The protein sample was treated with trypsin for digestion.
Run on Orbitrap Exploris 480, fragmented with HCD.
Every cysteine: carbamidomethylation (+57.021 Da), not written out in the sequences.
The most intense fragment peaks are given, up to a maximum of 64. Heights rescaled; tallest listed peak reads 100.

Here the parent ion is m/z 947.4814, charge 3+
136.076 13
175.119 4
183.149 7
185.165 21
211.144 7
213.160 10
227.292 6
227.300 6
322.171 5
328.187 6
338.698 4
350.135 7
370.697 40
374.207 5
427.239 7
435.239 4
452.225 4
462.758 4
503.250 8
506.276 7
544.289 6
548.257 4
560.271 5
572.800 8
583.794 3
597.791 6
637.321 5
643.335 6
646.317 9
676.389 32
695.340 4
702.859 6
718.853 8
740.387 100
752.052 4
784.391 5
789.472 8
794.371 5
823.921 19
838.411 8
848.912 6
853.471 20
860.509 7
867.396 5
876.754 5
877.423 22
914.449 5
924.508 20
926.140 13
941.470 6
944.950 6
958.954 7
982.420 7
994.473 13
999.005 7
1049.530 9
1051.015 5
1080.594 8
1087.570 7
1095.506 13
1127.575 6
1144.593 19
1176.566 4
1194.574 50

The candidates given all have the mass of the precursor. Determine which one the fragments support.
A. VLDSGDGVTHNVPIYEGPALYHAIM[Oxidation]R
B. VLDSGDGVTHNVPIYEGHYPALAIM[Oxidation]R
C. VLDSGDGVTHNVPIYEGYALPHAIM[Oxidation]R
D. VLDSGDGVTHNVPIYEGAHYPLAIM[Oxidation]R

Candidate C.

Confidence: good, 90%
Peak assignments: 740.387 is y6, 1194.574 is b12, 370.697 is y6++, 676.389 is y6-CH4SO, 877.423 is b17++, 185.165 is a2, 853.471 is y7, 924.508 is y8, 823.921 is y14++, 1144.593 is y10, 994.473 is b19++, 136.076 is imm. Y, 926.140 is precursor-CH4SO+++, 1095.506 is b11, 213.160 is b2, 646.317 is b13++, 1049.530 is y18++, 789.472 is y7-CH4SO, 503.250 is int(PIYE), 838.411 is y23+++, 572.800 is y10++, 718.853 is y12++, 1080.594 is y10-CH4SO, 350.135 is int(YEG), 427.239 is y7++, 506.276 is y4, 860.509 is y8-CH4SO, 958.954 is b18++, 1087.570 is y9, 999.005 is y17++, 183.149 is int(PI-CO), 211.144 is int(PI), 702.859 is b14++, 941.470 is precursor-H2O+++, 597.791 is b12++, 328.187 is b3, 544.289 is y9++, 1127.575 is y20++, 643.335 is y5, 848.912 is b16++, 560.271 is int(PIYEG), 876.754 is y24+++, 374.207 is int(PIY), 914.449 is y25+++, 637.321 is y11++, 1051.015 is b20++, 784.391 is b15++, 322.171 is y5++, 462.758 is y8++, 175.119 is y1, 548.257 is b11++, 435.239 is y3, 452.225 is int(VTHN), 338.698 is y6-CH4SO++, 1176.566 is b12-H2O